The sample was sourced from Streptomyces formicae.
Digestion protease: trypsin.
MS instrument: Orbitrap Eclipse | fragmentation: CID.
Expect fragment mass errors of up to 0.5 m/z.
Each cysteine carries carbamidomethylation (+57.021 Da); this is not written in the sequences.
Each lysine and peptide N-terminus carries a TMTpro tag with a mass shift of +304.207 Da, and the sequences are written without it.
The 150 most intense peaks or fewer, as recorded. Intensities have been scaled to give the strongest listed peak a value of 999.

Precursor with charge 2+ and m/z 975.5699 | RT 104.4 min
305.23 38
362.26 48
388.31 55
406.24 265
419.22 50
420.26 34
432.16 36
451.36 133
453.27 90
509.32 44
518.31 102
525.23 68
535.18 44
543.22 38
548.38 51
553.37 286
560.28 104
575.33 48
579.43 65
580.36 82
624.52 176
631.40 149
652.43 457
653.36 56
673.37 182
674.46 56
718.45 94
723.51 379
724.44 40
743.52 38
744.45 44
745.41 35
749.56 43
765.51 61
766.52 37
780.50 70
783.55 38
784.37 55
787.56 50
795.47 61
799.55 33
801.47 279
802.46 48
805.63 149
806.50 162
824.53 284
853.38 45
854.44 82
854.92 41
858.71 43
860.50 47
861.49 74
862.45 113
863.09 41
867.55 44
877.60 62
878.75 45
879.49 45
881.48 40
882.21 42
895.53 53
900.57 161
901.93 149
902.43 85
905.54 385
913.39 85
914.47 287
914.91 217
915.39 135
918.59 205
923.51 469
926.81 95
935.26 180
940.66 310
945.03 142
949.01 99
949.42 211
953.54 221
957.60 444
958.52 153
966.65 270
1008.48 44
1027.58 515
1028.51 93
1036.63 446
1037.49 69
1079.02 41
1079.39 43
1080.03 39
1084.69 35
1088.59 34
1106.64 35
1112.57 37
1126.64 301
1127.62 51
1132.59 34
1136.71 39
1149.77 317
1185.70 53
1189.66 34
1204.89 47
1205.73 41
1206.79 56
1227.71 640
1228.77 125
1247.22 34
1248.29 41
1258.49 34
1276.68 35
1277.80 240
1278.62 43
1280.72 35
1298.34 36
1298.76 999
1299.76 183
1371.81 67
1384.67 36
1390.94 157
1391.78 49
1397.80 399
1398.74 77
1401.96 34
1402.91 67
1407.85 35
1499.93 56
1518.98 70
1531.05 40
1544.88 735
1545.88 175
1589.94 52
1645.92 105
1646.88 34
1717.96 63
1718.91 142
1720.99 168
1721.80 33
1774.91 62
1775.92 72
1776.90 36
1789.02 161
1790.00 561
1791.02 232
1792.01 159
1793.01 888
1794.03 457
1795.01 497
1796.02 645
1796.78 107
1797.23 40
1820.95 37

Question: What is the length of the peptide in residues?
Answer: A total of 15 residues.

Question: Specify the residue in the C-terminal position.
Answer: Residue: arginine (R).

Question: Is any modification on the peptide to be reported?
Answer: No modification to report.

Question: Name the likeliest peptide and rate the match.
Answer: TFVATVLLQLQAEGR (confidence 99%)

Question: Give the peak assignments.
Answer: 1298.76 y12 | 1544.88 y14 | 1227.71 y11 | 1027.58 y9 | 923.51 b6 | 652.43 b3 | 1036.63 b7 | 1397.80 y13 | 905.54 b6-H2O | 723.51 b4 | 1149.77 b8 | 1126.64 y10 | 914.47 y8 | 553.37 b2 | 824.53 b5 | 801.47 y7 | 966.65 p-H2O^2 | 406.24 b1 | 1277.80 b9 | 1299.76 y12 isotope | 673.37 y6 | 624.52 a3 | 1545.88 y14 isotope | 806.50 b5-H2O | 1390.94 b10 | 1718.91 b13 | 1228.77 y11 isotope | 560.28 y5 | 1028.51 y9 isotope | 1398.74 y13 isotope | 1518.98 b11 | 1037.49 b7 isotope | 674.46 y6 isotope | 653.36 b3 isotope | 784.37 y7-NH3 | 895.53 a6 | 1589.94 b12 | 1127.62 y10 isotope | 1391.78 b10 isotope | 802.46 y7 isotope | 1278.62 b9 isotope | 724.44 b4 isotope | 543.22 y5-NH3 | 432.16 y4 | 1280.72 y12-H2O

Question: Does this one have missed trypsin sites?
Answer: No missed sites.